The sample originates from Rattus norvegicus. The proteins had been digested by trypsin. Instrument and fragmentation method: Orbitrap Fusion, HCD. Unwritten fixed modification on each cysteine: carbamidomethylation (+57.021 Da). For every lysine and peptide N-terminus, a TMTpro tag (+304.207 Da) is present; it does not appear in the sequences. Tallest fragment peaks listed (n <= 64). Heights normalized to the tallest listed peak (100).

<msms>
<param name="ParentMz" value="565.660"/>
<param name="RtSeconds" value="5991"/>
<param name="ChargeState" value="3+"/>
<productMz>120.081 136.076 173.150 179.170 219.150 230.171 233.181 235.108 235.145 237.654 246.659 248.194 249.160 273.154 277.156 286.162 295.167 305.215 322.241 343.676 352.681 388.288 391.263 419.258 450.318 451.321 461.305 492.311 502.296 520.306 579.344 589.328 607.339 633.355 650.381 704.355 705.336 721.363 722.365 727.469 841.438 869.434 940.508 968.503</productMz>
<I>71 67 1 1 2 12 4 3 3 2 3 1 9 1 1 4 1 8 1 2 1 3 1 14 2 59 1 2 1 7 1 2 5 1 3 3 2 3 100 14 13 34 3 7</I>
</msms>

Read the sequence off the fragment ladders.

The 3+ precursor ion, m/z 565.660, has neutral mass 1693.958 Da.

Series: b; read from: N-terminus; start: a proton (1.007):
b1 419.258: +418.251 = N with the terminal +304.21
b2 520.306: +101.048 = T
b3 607.339: +87.033 = S
b4 722.365: +115.026 = D
b5 869.434: +147.069 = F
b6 968.503: +99.069 = V
Step from the last b ion to MH+ less water: 708.45 = an open gap

That gives NTSDFV[708.45]; these steps do not settle the rest.

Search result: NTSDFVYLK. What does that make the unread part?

708.45 Da is YLK(tmtpro), whose residues add up to 708.450.
Total: 1693.954 Da calculated, 1693.958 Da from the precursor.

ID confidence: 0.99
Interpreted peaks: b4+ at 722.365 | Imm-F at 120.081 | Imm-Y at 136.076 | y1+ at 451.321 | b5+ at 869.434 | b1+ at 419.258 | y3+ at 727.469 | a5+ at 841.438 | int. YL-CO at 249.160 | tag ion at 305.215 | b2+ at 520.306 | b6+ at 968.503 | b3+ at 607.339 | b4-H2O+ at 704.355 | a6+ at 940.508 | b3-H2O+ at 589.328 | b4-NH3+ at 705.336 | a2+ at 492.311 | a3+ at 579.344 | a1+ at 391.263 | b2-H2O+ at 502.296 | int. YL at 277.156